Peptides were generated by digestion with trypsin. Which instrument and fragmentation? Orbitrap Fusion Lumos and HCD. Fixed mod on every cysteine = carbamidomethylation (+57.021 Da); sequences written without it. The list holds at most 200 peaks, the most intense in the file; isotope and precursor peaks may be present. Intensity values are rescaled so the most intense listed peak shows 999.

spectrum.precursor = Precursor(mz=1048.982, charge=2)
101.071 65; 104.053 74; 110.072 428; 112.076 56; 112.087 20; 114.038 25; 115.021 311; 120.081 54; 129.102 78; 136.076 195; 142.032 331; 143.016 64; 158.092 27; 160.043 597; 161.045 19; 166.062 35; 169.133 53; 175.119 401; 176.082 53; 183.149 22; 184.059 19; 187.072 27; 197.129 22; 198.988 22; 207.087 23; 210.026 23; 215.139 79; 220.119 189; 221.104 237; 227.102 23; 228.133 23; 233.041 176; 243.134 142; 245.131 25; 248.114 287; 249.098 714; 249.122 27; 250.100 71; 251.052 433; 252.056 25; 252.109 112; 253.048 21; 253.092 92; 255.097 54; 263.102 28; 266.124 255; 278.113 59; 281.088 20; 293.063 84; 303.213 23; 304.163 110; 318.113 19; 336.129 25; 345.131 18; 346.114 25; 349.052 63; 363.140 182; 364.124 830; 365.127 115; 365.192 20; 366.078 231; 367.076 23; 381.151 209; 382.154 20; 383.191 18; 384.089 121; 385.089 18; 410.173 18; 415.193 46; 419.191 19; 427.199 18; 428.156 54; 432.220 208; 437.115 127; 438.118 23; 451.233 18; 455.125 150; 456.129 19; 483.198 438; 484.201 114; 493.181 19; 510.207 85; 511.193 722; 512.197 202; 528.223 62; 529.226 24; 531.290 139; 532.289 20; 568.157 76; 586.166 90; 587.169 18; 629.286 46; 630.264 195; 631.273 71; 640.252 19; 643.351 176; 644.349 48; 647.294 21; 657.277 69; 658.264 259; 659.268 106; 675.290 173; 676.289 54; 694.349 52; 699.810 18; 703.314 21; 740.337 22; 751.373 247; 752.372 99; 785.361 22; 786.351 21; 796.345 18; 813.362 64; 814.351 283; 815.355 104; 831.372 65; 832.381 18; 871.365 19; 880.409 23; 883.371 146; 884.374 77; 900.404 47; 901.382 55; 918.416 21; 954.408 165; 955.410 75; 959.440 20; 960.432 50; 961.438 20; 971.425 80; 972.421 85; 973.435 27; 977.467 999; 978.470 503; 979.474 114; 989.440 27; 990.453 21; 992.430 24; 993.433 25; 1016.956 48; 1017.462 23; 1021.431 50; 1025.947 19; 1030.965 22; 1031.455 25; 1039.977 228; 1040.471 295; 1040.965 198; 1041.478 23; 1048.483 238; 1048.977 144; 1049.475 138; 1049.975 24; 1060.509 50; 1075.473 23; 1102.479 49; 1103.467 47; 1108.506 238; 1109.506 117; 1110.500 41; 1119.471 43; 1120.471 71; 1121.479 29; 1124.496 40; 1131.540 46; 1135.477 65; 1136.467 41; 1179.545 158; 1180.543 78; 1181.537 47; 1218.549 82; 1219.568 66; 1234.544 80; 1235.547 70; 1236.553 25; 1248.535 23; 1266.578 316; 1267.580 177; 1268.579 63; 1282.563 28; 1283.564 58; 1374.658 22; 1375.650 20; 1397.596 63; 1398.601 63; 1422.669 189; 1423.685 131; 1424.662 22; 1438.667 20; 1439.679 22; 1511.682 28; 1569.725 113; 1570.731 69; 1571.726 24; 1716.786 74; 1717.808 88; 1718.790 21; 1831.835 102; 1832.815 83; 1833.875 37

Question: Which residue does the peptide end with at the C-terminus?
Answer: R, arginine.

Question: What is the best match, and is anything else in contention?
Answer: QHDFFK(+27.99)SAMPEGYVQER [very likely]

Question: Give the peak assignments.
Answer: 175.119 y(1), 304.163 y(2), 432.220 y(3), 531.290 y(4), 694.349 y(5), 751.373 y(6), 880.409 y(7), 977.467 y(8), 1108.506 y(9), 1179.545 y(10), 1266.578 y(11), 1422.669 y(12), 1569.725 y(13), 785.361 y(13)++, 1716.786 y(14), 1831.835 y(15), 266.124 b(2), 381.151 b(3), 528.223 b(4), 675.290 b(5), 831.372 b(6), 918.416 b(7), 989.440 b(8), 158.092 y(1)-NH3, 415.193 y(3)-NH3, 960.432 y(8)-NH3, 703.314 y(12)-NH3++, 248.114 b(2)-H2O, 249.098 b(2)-NH3, 363.140 b(3)-H2O, 364.124 b(3)-NH3, 510.207 b(4)-H2O, 511.193 b(4)-NH3, 657.277 b(5)-H2O, 658.264 b(5)-NH3, 813.362 b(6)-H2O, 814.351 b(6)-NH3, 900.404 b(7)-H2O, 901.382 b(7)-NH3, 971.425 b(8)-H2O, 972.421 b(8)-NH3, 1102.479 b(9)-H2O, 1103.467 b(9)-NH3, 101.071 a(1), 647.294 a(5), 1039.977 prec-H2O++, 1048.977 prec++, 187.072 EG internal, 227.102 PE internal, 228.133 VQ internal, 253.092 HD internal, 263.102 DF internal, 410.173 DFF internal, 451.233 FFK(+27.99) internal, 104.053 immonium M, 110.072 immonium H, 112.087 immonium R-NH3, 120.081 immonium F, 136.076 immonium Y, 250.100 b(2)-NH3 13C, 365.127 b(3)-NH3 13C, 382.154 b(3) 13C, 512.197 b(4)-NH3 13C, 529.226 b(4) 13C, 532.289 y(4) 13C, 659.268 b(5)-NH3 13C, 676.289 b(5) 13C, 752.372 y(6) 13C, 815.355 b(6)-NH3 13C, 832.381 b(6) 13C, 961.438 y(8)-NH3 13C, 978.470 y(8) 13C, 979.474 y(8) 13C2, 1040.471 prec-H2O++ 13C, 1040.965 prec-H2O++ 13C2, 1049.475 prec++ 13C, 1049.975 prec++ 13C2, 1109.506 y(9) 13C, 1110.500 y(9) 13C2, 1180.543 y(10) 13C, 1181.537 y(10) 13C2, 1267.580 y(11) 13C, 1268.579 y(11) 13C2, 1423.685 y(12) 13C, 1570.731 y(13) 13C, 1571.726 y(13) 13C2